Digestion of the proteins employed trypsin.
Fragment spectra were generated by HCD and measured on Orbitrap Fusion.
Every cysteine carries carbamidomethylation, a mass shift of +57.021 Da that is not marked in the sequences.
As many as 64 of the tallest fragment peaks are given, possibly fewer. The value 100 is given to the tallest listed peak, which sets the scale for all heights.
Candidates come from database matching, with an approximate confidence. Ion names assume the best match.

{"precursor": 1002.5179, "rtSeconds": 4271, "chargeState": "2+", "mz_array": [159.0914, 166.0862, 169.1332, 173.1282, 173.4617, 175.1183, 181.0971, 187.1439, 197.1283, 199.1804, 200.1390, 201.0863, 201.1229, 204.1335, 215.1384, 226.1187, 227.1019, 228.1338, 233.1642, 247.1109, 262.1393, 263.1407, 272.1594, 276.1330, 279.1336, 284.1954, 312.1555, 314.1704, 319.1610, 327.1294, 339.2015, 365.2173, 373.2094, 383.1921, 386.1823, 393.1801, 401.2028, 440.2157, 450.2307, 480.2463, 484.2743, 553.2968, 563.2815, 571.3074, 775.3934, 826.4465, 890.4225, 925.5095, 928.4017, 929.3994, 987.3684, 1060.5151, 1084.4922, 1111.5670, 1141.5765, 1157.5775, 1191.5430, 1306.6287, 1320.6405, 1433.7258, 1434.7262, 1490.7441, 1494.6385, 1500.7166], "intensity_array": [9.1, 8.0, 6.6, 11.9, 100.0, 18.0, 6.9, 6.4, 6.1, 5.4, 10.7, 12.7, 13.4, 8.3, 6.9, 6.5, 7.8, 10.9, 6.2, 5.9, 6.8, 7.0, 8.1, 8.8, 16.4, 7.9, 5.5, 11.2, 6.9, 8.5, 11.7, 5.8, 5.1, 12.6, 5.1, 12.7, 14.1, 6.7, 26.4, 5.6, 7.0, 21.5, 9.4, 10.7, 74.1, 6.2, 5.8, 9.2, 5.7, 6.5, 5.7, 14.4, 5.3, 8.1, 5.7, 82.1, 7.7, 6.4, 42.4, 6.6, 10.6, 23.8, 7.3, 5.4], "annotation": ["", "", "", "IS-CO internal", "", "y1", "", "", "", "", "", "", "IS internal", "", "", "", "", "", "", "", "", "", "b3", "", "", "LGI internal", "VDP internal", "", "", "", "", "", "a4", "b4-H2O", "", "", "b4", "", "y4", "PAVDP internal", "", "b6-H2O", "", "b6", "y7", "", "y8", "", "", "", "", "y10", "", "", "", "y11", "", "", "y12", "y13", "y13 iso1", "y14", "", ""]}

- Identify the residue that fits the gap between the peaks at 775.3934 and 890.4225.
  The separation is 115.0291, consistent with aspartate (D) at residue mass 115.0269.

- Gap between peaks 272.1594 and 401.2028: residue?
  A gap of 129.0434 fits glutamate (E), residue mass 129.0426.

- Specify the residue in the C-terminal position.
  R (arginine).

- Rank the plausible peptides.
  AISELGIYPAVDPLDSTSR, 99%

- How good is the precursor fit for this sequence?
  Using the theoretical m/z of 1002.5178, one obtains an error of +0.1 ppm.

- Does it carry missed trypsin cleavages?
  There are none.

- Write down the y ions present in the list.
  y1, y4, y7, y8, y10, y11, y12, y13 and y14.

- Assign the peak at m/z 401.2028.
  The peak at m/z 401.2028 comes from b4, that is, the first 4 residues (AISE), charge 1+.